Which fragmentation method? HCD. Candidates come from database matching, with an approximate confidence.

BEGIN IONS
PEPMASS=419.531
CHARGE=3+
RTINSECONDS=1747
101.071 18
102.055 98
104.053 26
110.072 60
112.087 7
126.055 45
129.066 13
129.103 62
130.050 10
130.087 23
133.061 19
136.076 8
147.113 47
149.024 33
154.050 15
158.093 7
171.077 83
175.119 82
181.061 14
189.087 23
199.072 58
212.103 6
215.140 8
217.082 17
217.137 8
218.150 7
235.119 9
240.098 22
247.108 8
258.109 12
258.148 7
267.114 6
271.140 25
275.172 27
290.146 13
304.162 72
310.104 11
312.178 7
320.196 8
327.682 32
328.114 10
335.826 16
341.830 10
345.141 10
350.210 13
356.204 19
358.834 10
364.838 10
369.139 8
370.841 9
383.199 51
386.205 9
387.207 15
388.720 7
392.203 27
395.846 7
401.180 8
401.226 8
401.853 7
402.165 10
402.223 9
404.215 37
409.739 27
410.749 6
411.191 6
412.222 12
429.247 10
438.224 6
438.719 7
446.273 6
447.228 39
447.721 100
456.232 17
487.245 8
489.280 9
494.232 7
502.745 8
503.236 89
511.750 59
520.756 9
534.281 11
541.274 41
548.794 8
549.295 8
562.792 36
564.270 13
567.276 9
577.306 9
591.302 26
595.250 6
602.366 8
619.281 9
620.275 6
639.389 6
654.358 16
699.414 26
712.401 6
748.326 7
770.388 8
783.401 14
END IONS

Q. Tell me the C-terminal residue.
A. K (lysine).

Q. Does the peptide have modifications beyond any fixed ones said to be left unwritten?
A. The answer is no.

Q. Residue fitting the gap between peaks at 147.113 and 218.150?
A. The gap comes to 71.037. The residue that fits is alanine (A), residue mass 71.037.

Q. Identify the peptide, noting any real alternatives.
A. ESEQELHEGAK (prob. 0.99)

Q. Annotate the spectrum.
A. 101.07 (Q immonium), 102.06 (a1), 110.07 (H immonium), 129.07 (internal GA), 129.10 (y1-H2O), 130.09 (y1-NH3), 147.11 (y1), 189.09 (a2), 199.07 (b2-H2O), 217.08 (b2), 218.15 (y2), 240.10 (internal EQ-H2O), 258.11 (internal EQ), 258.15 (y3-NH3), 271.14 (y5++), 275.17 (y3), 327.68 (y6++), 328.11 (b3-H2O), 345.14 (internal SEQ), 383.20 (y7-H2O++), 386.21 (y4-H2O), 392.20 (y7++), 404.22 (y4), 447.23 (y8-H2O++), 447.72 (y8-NH3++), 456.23 (y8++), 511.75 (y9-H2O++), 520.76 (y9++), 541.27 (y5), 564.27 (y10++), 654.36 (y6), 783.40 (y7)

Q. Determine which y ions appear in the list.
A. y1, y2, y3, y4, y5, y6, y7, y8, y9 and y10.